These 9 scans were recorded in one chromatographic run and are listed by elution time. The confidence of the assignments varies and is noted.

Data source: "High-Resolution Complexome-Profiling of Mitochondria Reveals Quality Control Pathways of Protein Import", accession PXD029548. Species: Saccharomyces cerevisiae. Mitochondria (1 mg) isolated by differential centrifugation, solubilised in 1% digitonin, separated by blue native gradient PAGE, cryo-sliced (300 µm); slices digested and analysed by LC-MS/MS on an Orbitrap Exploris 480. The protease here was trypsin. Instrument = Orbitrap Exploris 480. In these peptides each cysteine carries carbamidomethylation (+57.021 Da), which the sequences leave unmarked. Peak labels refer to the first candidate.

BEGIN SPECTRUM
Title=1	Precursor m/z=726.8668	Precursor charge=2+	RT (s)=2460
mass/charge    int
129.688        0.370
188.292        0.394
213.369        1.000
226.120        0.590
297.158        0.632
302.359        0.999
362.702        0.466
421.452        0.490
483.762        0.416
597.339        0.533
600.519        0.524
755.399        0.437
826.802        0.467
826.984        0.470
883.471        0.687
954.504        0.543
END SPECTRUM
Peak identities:
- 226.120: int. PGA
- 297.158: int. PGAA
- 597.339: y5+
- 755.399: y7+
- 883.471: y9+
- 954.504: y10+
Candidate: AMPGAAAGAASPQQPK
ID confidence: 90%
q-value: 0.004
Protein's organism: Saccharomyces cerevisiae
Specificity: one end was not made by the enzyme

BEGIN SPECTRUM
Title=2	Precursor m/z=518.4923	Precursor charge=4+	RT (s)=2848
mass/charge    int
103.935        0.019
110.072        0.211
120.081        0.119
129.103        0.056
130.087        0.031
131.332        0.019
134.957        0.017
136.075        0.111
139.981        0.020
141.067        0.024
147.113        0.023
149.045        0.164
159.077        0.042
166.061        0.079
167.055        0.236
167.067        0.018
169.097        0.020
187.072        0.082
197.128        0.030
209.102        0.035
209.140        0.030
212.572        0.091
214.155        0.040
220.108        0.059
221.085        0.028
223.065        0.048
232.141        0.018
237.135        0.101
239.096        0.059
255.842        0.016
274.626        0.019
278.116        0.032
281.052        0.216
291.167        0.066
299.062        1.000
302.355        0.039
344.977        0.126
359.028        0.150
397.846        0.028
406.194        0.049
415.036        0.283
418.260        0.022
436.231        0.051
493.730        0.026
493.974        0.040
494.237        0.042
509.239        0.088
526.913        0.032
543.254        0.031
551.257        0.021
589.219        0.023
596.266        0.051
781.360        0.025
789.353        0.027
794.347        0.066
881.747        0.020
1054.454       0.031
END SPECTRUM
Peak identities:
- 110.072: Imm-H
- 120.081: Imm-F
- 129.103: y1-H2O+
- 130.087: y1-NH3+
- 136.075: Imm-Y
- 147.113: y1+
- 209.140: a2+
- 237.135: b2+
- 291.167: y3+
- 397.846: y10+++
- 406.194: y4+
- 494.237: b5+
- 543.254: y5+
- 596.266: y10++
- 789.353: y14++
- 1054.454: y9+
Candidate: VHGEAPAFAHGYQYHN[+0.9840]GSK
ID confidence: 90%
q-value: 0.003
Protein's organism: Saccharomyces cerevisiae

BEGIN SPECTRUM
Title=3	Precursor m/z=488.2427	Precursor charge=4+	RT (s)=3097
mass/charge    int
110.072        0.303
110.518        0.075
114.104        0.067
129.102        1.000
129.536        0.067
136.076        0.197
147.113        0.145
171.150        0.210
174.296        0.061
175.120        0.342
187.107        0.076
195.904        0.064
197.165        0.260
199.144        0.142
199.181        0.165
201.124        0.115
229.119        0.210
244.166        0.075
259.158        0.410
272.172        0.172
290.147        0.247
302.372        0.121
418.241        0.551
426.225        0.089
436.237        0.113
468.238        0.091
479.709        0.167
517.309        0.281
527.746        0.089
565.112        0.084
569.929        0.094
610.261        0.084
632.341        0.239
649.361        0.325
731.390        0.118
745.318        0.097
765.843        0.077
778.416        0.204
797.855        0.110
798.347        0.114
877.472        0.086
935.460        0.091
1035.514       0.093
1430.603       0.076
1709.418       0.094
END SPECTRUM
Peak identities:
- 110.072: Imm-H
- 136.076: Imm-Y
- 175.120: y1+
- 259.158: y4++
- 290.147: y2+
- 418.241: y3+
- 426.225: b7++
- 436.237: y8-CH4SO++
- 468.238: y8++
- 517.309: y4+
- 527.746: b9-NH3++
- 569.929: y14+++
- 632.341: y5+
- 765.843: y13-CH4SO++
- 797.855: y13++
- 935.460: y8+
Candidate: KILDEDHYGM[+15.9949]VDVKDR via the M+1 peak
ID confidence: 99%
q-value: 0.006
Protein's organism: Saccharomyces cerevisiae

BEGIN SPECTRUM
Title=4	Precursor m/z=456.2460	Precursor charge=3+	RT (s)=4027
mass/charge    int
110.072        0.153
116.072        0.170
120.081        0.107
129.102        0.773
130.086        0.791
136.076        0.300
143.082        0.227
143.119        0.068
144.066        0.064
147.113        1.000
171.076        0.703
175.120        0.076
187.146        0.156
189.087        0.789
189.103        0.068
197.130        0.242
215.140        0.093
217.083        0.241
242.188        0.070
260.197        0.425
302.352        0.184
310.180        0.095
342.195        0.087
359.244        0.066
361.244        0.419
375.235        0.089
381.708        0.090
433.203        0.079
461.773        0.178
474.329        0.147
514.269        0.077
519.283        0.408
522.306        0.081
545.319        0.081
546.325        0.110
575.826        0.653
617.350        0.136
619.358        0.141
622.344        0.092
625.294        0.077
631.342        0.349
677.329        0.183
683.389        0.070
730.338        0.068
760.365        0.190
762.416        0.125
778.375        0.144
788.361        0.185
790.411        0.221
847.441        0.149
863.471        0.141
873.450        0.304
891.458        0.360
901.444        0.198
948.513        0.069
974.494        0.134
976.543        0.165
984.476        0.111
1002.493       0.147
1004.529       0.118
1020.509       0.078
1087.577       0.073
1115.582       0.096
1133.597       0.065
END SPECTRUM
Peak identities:
- 129.102: y1-H2O+
- 130.086: y1-NH3+
- 136.076: Imm-Y
- 147.113: y1+
- 187.146: int. TL-CO
- 189.087: a2+
- 197.130: int. TL-H2O
- 215.140: int. TL
- 217.083: b2+
- 242.188: y2-H2O+
- 260.197: y2+
- 361.244: y3+
- 461.773: y7++
- 474.329: y4+
- 519.283: y8++
- 575.826: y9++
- 617.350: y10-H2O++
- 730.338: b6+
Candidate: [+27.9949]-STLDREYITLK
ID confidence: 60%
Close rivals: S[+27.9949]TLDREYITLK 15%; ST[+27.9949]LDREYITLK 10%
The doubt is over which residue is modified.
Protein's organism: Saccharomyces cerevisiae

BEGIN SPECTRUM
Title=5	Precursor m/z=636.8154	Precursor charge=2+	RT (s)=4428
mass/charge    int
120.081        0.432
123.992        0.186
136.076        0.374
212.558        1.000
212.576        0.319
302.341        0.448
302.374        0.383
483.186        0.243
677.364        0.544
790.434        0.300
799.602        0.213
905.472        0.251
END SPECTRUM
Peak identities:
- 120.081: Imm-F
- 136.076: Imm-Y
- 483.186: b4+
- 677.364: y7+
- 790.434: y8+
- 905.472: y9+
Candidate: FGYDISAGSISR
ID confidence: 90%
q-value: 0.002
Protein's organism: Saccharomyces cerevisiae
Specificity: one end was not made by the enzyme

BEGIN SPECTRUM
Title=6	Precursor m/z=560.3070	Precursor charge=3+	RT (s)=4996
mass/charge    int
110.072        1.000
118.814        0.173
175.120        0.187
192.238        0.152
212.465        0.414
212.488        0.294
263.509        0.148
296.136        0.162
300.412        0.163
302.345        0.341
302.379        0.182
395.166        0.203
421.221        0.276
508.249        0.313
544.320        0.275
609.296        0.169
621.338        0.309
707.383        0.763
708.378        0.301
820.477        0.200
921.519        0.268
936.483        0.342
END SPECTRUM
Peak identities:
- 110.072: Imm-H
- 175.120: y1+
- 296.136: a3+
- 395.166: b4+
- 421.221: b8-H2O++
- 508.249: b5+
- 544.320: y5+
- 621.338: b6+
- 707.383: y6+
- 820.477: y7+
- 921.519: y8+
Candidate: [+27.9949]-TGHALLHTLYGQALR
ID confidence: 65%
Close rivals: T[+27.9949]GHALLHTLYGQALR 5%; another sequence or form 30%
The doubt is over which residue is modified.

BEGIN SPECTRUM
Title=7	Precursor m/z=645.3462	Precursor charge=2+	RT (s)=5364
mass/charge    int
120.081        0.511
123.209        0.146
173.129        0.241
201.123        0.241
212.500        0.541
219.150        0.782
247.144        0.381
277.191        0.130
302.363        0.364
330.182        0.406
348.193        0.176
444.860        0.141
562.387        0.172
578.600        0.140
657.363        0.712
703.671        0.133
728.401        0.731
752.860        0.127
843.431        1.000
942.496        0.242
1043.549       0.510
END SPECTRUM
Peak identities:
- 120.081: Imm-F
- 173.129: int. VT-CO
- 201.123: int. VT
- 219.150: a2+
- 247.144: b2+
- 330.182: b3-H2O+
- 348.193: b3+
- 657.363: y6+
- 728.401: y7+
- 843.431: y8+
- 942.496: y9+
- 1043.549: y10+
Candidate: FVTVDAPSLGQR
ID confidence: 90%
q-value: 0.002
Protein's organism: Saccharomyces cerevisiae
Specificity: one end was not made by the enzyme

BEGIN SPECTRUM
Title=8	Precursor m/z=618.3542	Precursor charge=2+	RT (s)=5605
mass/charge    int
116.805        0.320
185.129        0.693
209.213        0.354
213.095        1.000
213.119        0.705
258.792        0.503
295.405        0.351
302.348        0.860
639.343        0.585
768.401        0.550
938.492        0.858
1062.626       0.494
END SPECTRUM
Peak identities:
- 185.129: b2+
- 639.343: y5+
- 768.401: y6+
- 938.492: y8+
Candidate: LALGLETLYSR
ID confidence: 90%
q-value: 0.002
Protein's organism: Saccharomyces cerevisiae
Specificity: one end was not made by the enzyme

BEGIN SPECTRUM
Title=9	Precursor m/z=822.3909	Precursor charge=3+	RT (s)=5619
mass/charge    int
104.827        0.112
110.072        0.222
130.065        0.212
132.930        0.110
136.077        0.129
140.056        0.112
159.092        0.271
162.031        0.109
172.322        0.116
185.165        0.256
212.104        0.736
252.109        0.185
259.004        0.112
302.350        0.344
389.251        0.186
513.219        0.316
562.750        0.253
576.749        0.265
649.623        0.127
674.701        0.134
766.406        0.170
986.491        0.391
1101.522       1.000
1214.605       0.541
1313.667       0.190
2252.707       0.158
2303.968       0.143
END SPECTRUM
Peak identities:
- 110.072: Imm-H
- 136.077: Imm-Y
- 159.092: Imm-W
- 252.109: b2+
- 389.251: y3+
- 576.749: b9++
- 766.406: y6+
- 986.491: y8+
- 1101.522: y9+
- 1214.605: y10+
- 1313.667: y11+
Candidate: HNKPDDCWVVIN[+0.9840]GYVYDLTR
ID confidence: 90%
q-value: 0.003
Protein's organism: Saccharomyces cerevisiae